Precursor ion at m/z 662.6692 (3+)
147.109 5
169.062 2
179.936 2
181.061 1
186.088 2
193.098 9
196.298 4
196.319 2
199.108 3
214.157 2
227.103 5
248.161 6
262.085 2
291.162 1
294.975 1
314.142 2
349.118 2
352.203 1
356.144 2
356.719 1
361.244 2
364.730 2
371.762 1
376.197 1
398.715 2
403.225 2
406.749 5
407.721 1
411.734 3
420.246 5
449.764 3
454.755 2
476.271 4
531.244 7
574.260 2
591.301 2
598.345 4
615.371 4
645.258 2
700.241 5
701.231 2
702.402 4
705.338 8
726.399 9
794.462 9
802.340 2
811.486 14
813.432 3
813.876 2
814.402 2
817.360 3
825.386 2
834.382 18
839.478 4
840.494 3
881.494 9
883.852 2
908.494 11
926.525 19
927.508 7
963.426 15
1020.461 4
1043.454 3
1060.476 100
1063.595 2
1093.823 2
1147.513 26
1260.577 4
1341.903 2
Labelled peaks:
248.161  y2+
361.244  y3+
476.271  y4+
591.301  y5+
705.338  y6+
834.382  y7+
963.426  y8+
1060.476  y9+
1147.513  y10+
574.260  y10++
1260.577  y11+
598.345  b5+
726.399  b6+
839.478  b7+
420.246  b7++
926.525  b8+
817.360  y7-NH3+
1043.454  y9-NH3+
291.162  b5-NH3++
411.734  b7-NH3++
908.494  b8-H2O+
454.755  b8-H2O++
811.486  a7+
186.088  QG internal
199.108  PE-CO internal
227.103  PE internal
356.144  PEE internal
700.241  PEENDD internal
Top hit: RKQGQQLSPEENDDLTK (high)
Modifications: none
Molecular formula: C81H136N26O32
Calculated monoisotopic mass: 1984.9814 Da
Mass error: +2.2 ppm
Explained intensity: 69%
Neutral mass: 1984.986 Da
Residues whose order the peaks leave open: R1-Q5, T16-K17

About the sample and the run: Sampled organism(s): Sordaria macrospora. Experimental condition: strain: R19027 (wild type); genotype: wild type; genome: PRJNA391581; material: mycelium; time: 7 days; medium: BMM liquid medium; method: trypsin digestion, pH 8. Enzyme: trypsin.